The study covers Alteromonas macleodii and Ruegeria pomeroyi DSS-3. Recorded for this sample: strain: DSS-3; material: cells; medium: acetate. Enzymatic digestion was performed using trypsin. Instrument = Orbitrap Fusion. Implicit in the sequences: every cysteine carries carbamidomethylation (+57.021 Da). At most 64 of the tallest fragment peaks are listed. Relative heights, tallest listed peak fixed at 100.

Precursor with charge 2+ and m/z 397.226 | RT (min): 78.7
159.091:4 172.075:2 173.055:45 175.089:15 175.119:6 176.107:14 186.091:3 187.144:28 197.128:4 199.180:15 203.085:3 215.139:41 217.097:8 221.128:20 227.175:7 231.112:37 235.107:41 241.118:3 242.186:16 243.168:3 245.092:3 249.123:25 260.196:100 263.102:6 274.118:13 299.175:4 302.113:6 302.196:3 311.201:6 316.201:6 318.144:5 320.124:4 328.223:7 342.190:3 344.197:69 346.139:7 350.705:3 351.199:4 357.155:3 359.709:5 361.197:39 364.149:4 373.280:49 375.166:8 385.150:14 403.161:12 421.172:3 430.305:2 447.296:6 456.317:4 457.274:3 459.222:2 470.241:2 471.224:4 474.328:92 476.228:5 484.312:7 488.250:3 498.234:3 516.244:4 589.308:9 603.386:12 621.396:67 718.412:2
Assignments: y2 +LK 260.196; y3 +L 373.280; y4 +T 474.328; y5 +F 621.396; y5^2 311.201; b2 +GD 173.055; b3 +F 320.124; b4 +T 421.172; y2-H2O 242.186; y2-NH3 243.168; y4-H2O 456.317; y5-H2O 603.386; y5-H2O^2 302.196; y6-H2O 718.412; y6-H2O^2 359.709; b3-H2O 302.113; b4-H2O 403.161; b5-H2O 516.244; internal-TL-CO 187.144; internal-TL-H2O 197.128; internal-LL-CO 199.180; internal-TL 215.139; internal-FT-CO 221.128; internal-LL 227.175; internal-FT-H2O 231.112; internal-DF-CO 235.107; internal-FT 249.123; internal-DF 263.102; internal-TLL 328.223; internal-DFT-H2O 346.139; internal-DFT 364.149
Candidate sequences:
- GDFTLLK, probability 99%
Formula: C37H60N8O11
Matched intensity: 71%
Backbone bonds with an ion: 4 of 6
Protein: Carboxyvinyl-carboxyphosphonate phosphorylmutase (SPO1085, Q5LUG9)
Position in protein: 248-254
Protein's organism: Ruegeria pomeroyi